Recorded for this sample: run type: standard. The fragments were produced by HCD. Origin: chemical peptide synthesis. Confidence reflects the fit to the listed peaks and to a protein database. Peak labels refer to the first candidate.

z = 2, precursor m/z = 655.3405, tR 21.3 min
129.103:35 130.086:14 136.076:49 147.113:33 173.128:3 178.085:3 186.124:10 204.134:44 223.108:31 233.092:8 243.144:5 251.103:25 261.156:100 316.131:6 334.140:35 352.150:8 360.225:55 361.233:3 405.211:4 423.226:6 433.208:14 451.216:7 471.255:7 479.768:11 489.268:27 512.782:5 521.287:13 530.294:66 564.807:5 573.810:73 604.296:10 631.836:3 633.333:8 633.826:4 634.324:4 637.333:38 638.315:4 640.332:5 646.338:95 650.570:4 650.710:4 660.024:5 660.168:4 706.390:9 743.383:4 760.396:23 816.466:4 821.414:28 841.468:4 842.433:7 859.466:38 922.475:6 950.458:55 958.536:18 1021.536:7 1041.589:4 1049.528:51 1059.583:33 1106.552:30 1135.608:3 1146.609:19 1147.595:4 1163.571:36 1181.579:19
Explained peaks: y1 +K = 147.113 | y2 +G = 204.134 | y3 +G = 261.156 | y4 +V = 360.225 | y5 +E = 489.268 | y6 +D = 604.296 | y7 +R = 760.396 | y8 +V = 859.466 | y9 +V = 958.536 | y9 2+ = 479.768 | y10 +T = 1059.583 | y10 2+ = 530.294 | y11 +S = 1146.609 | y11 2+ = 573.810 | b2 +YS = 251.103 | b3 +T = 352.150 | b4 +V = 451.216 | b6 +VR = 706.390 | b7 +D = 821.414 | b8 +E = 950.458 | b9 +V = 1049.528 | b10 +G = 1106.552 | b11 +G = 1163.571 | y1-H2O = 129.103 | y1-NH3 = 130.086 | y2-H2O = 186.124 | y3-H2O = 243.144 | y5-H2O = 471.255 | y8-NH3 = 842.433 | y10-H2O 2+ = 521.287 | y11-H2O 2+ = 564.807 | b2-H2O = 233.092 | b3-H2O = 334.140 | b4-H2O = 433.208 | a2 = 223.108 | a4 = 423.226 | a9 = 1021.536 | prec-H2O 2+ = 646.338 | imm Y = 136.076
Candidate: YSTVVRDEVGGK
ID confidence: almost certain
Modifications: none; Elemental formula: C56H92N16O20; Calculated mass: 1308.6674 Da; Share of listed intensity explained: 88%; Measured neutral mass: 1308.666 Da